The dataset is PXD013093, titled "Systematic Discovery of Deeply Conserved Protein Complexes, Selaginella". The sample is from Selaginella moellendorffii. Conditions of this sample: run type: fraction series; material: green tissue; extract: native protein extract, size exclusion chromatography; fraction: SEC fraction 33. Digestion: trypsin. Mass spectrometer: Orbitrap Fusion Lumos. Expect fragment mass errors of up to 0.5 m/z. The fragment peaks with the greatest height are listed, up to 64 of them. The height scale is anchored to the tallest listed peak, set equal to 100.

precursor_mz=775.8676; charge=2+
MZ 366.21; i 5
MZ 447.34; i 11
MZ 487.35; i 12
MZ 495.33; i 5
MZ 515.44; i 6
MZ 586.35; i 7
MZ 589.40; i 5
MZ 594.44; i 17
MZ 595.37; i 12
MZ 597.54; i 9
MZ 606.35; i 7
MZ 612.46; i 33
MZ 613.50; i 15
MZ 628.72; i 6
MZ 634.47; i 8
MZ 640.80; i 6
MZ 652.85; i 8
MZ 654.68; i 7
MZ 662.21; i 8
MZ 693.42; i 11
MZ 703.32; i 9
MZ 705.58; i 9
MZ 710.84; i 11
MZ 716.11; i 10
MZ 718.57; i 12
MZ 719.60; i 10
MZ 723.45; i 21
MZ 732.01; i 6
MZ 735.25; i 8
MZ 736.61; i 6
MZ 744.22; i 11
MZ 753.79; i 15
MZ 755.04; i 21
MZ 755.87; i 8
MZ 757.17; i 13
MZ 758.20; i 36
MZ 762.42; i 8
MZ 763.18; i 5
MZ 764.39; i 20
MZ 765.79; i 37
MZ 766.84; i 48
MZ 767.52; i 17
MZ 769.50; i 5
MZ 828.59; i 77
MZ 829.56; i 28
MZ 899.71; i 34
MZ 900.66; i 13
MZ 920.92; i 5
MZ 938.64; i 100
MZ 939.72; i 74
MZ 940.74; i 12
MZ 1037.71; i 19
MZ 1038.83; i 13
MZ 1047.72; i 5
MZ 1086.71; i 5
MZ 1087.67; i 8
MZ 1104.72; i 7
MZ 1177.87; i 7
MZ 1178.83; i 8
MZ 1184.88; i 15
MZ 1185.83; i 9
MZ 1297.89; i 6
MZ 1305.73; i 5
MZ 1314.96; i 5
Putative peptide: EVEM(ox)FAGPNINSAR
Probability correct: 90%
Modified residues: oxidation on M4
Formula: C65H103N19O23S
Mass error: +0.7 ppm
Matched intensity: 31%
Protein match: Peroxidase (SELMODRAFT_145932, D8RCJ2)
Species: Selaginella moellendorffii
Measured neutral mass: 1549.721 Da
Order not shown by the fragments: E1-V2, M4-F5, G7-I10, N11-R14
Peaks accounted for: 447.34 is y4 | 487.35 is b4-H2O | 597.54 is y11^2+ | 634.47 is b5-H2O | 662.21 is y12^2+ | 705.58 is b6-H2O | 723.45 is b6 | 762.42 is b7-H2O | 766.84 is p-H2O^2+ | 828.59 is y8 | 829.56 is y8 isotope | 899.71 is y9 | 900.66 is y9 isotope | 1086.71 is b10-H2O | 1087.67 is b10-NH3 | 1104.72 is b10